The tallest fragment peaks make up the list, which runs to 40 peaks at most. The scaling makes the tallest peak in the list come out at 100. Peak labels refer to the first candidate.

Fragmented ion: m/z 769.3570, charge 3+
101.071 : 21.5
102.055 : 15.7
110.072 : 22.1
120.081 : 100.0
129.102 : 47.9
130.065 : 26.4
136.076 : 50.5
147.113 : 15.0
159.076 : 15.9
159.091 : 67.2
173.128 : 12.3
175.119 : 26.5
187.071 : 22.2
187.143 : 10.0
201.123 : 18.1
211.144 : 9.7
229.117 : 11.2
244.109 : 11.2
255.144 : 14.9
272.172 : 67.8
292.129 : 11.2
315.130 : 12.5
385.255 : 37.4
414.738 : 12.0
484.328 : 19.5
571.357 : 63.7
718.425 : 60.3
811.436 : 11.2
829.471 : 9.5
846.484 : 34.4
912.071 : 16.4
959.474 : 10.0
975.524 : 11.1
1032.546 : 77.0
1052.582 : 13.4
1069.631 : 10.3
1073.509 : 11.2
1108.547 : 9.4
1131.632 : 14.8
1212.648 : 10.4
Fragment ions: y1 +R 175.119; y2 +P 272.172; y3 +I 385.255; y4 +V 484.328; y5 +S 571.357; y6 +F 718.425; y7 +Q 846.484; y8 +E 975.524; y9 +G 1032.546; b3 +SGF 292.129; y2-NH3 255.144; y7-H2O++ 414.738; internal-GE-CO 159.076; internal-GE 187.071; internal-IP 211.144; internal-GW 244.109; internal-GEQ 315.130; imm. Q 101.071; imm. E 102.055; imm. F 120.081; imm. Y 136.076; imm. W 159.091
ID: SGFETC[+57.0215]SYGWVGEQFSVIPR
Conf.: 0.99
Calculated mass: 2305.0474 Da; Precursor error: +0.8 ppm; Share of listed intensity explained: 73%; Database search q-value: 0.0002; Order not fixed by the main ion series: S1-F3, E4-V11

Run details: The sample derives from Mus musculus. Sample details: genotype: wild type; material: lung; extract: integral membrane fraction (carbonate-extracted); time: adult. The protein sample was treated with trypsin for digestion.